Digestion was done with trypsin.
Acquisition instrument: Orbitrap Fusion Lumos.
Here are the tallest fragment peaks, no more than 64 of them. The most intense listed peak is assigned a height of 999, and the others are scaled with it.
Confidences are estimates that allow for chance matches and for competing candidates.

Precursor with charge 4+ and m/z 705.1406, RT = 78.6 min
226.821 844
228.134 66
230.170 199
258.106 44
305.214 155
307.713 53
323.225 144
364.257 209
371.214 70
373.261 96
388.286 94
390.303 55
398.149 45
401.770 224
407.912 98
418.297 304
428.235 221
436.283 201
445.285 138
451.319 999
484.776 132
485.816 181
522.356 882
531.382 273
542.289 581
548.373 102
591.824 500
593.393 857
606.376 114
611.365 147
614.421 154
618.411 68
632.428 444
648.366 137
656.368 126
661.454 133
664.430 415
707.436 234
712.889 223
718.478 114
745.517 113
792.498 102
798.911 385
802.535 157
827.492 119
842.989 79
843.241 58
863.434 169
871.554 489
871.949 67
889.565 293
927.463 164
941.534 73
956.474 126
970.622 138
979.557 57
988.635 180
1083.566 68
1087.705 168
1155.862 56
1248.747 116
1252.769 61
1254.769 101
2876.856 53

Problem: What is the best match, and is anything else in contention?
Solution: (tmtpro)-IITIGSVVGTM(ox)GNGGQANYAAAK(tmtpro) (0.99)

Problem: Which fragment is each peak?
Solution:
305.214 → cleaved tag
390.303 → a1
418.297 → b1
451.319 → y1
522.356 → y2
531.382 → b2
593.393 → y3
614.421 → b3-H2O
632.428 → b3
664.430 → y4
745.517 → b4
802.535 → b5
827.492 → y5
871.554 → b6-H2O
889.565 → b6
941.534 → y6
956.474 → y17-NH3^2+
970.622 → b7-H2O
988.635 → b7
1087.705 → b8

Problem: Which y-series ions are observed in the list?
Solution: y1, y2, y3, y4, y5 and y6.